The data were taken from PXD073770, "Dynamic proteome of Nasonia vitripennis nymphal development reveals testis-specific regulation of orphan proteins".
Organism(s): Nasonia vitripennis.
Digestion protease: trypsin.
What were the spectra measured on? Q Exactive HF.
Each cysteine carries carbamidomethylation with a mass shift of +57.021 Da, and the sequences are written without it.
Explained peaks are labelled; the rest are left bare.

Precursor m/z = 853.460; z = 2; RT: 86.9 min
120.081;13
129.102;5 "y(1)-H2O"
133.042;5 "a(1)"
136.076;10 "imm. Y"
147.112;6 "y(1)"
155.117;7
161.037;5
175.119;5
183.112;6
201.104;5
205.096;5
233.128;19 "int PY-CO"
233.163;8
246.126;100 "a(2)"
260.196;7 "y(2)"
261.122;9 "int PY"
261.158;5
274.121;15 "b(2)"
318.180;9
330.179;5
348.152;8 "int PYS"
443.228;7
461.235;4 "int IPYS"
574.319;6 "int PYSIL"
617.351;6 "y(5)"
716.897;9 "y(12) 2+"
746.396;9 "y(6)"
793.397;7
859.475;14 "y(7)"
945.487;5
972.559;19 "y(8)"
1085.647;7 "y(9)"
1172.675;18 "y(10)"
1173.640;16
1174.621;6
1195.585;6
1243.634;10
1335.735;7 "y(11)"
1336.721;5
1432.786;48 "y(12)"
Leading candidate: CIPYSILLEELDIK (very high)
Molecular formula: C78H128N16O24S; Calculated monoisotopic mass: 1704.9008 Da; Cleavages seen: 10 of 13; Protein match: PCI domain-containing protein (100115735, A0A7M7LV30); Protein positions: 121-134